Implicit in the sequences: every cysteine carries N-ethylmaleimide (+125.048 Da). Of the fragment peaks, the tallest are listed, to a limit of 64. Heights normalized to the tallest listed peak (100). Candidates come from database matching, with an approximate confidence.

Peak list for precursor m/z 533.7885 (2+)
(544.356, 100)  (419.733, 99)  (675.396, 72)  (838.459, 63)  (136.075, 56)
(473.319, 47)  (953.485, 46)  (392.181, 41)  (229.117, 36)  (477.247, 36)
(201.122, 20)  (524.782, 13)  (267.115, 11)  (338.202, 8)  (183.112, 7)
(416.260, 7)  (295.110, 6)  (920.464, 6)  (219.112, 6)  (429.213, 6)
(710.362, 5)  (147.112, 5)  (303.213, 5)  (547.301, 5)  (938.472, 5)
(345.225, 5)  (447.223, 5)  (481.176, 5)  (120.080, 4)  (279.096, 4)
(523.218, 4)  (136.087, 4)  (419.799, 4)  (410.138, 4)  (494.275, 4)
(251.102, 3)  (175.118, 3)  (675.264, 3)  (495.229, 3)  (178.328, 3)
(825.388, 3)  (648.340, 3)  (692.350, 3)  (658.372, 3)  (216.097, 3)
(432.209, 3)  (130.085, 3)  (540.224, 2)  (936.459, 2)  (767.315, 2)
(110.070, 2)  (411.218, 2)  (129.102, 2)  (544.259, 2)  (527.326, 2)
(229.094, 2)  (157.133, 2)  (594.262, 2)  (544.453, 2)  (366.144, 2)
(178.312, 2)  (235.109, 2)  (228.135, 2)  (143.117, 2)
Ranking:
#1 LDYMAGLRK (0.99)
Monoisotopic mass: 1065.5641 Da; Precursor error: -1.5 ppm; Measured neutral mass: 1065.562 Da; Termini: one end was not made by the enzyme
Ion assignments: 129.102 (y1-H2O), 130.085 (y1-NH3), 136.075 (Imm-Y), 147.112 (y1), 201.122 (a2), 229.117 (b2), 251.102 (internal DY-CO), 267.115 (internal YM-CO), 279.096 (internal DY), 295.110 (internal YM), 303.213 (y2), 338.202 (y6²⁺), 392.181 (b3), 410.138 (internal DYM), 411.218 (y7-NH3²⁺), 419.733 (y7²⁺), 473.319 (y4), 477.247 (y8²⁺), 481.176 (internal DYMA), 495.229 (a4), 523.218 (b4), 524.782 (p-H2O²⁺), 527.326 (y5-NH3), 544.356 (y5), 594.262 (b5), 658.372 (y6-NH3), 675.396 (y6), 838.459 (y7), 920.464 (b8), 936.459 (y8-NH3), 953.485 (y8)

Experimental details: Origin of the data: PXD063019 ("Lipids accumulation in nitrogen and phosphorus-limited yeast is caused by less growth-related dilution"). Species listed for the study: Yarrowia lipolytica and Rhodotorula toruloides. Sample conditions: strain: IFO0880; material: cells; method: label-free data-dependent acquisition, Orbitrap Fusion Lumos. Peptides were produced with trypsin as the protease. Fragment ions were generated by HCD.